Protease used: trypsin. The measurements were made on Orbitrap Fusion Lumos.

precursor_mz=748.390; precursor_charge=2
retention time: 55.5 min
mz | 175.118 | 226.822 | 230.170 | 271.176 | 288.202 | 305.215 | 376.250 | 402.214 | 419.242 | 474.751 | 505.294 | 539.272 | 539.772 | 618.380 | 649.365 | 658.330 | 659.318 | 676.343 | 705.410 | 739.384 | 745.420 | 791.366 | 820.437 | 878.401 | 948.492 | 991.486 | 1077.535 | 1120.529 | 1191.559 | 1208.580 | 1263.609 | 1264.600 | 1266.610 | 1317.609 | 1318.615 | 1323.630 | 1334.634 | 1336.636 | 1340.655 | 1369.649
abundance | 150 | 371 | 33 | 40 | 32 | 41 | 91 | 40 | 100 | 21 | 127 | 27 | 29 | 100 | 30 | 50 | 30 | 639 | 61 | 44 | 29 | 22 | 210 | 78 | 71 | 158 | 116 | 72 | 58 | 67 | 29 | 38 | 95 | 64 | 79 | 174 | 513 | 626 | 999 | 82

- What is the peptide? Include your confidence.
  (tmtpro)-AELSDQEMLR (confidence 99%)

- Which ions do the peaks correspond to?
  175.12 (y1), 288.20 (y2), 419.24 (y3), 676.34 (y5), 791.37 (y6), 878.40 (y7), 991.49 (y8), 1120.53 (y9), 376.25 (b1), 505.29 (b2), 618.38 (b3), 705.41 (b4), 820.44 (b5), 948.49 (b6), 1077.54 (b7), 1208.58 (b8), 271.18 (y2-NH3), 402.21 (y3-NH3), 658.33 (y5-H2O), 659.32 (y5-NH3), 1191.56 (b8-NH3), 739.38 (precursor-H2O++), 305.22 (cleaved tag)

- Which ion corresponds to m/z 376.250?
  At m/z 376.250: b1, corresponding to the first residue (A), charge 1+.

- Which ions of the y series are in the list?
  y1, y2, y3, y5, y6, y7, y8 and y9.